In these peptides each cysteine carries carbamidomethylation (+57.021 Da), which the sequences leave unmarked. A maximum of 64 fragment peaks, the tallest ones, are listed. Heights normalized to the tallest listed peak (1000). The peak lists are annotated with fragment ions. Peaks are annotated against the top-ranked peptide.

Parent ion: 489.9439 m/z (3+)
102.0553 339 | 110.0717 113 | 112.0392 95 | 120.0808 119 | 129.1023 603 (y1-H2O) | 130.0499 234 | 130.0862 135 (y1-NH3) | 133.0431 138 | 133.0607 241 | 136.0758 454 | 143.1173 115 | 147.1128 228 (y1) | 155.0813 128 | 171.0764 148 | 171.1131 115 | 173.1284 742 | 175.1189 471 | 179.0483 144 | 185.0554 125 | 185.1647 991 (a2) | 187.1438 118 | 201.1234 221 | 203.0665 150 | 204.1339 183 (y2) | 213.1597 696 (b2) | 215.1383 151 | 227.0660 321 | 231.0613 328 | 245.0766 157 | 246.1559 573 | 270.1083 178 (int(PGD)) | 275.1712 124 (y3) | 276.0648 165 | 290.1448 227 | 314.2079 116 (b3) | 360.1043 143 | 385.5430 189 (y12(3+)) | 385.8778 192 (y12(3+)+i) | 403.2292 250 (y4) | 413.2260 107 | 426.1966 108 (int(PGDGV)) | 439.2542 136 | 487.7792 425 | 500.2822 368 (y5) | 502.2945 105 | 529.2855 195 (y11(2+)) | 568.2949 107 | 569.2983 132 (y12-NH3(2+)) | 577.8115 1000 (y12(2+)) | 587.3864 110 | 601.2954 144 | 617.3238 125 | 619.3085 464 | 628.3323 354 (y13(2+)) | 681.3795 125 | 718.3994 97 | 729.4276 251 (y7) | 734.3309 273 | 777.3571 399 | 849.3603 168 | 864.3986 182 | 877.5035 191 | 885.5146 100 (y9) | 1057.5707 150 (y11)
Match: VLTPGDGVTKPQAGK
Est. probability: 0.50
Competing matches: VITPGDGVTKPQAGK, 0.50
Leucine and isoleucine cannot be told apart here.
Measured neutral mass: 1466.810 Da

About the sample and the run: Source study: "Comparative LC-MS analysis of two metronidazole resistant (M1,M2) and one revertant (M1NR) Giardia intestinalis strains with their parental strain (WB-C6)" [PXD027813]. In terms of species, the sample is from Giardia lamblia ATCC 50803. Recorded for this sample: material: trophozoite cells; medium: TYI-S-33; strain: WB-C6; genotype: parental, metronidazole sensitive. Protease used: trypsin. Mass spectrometer: Q Exactive Plus. Fragmentation method: HCD.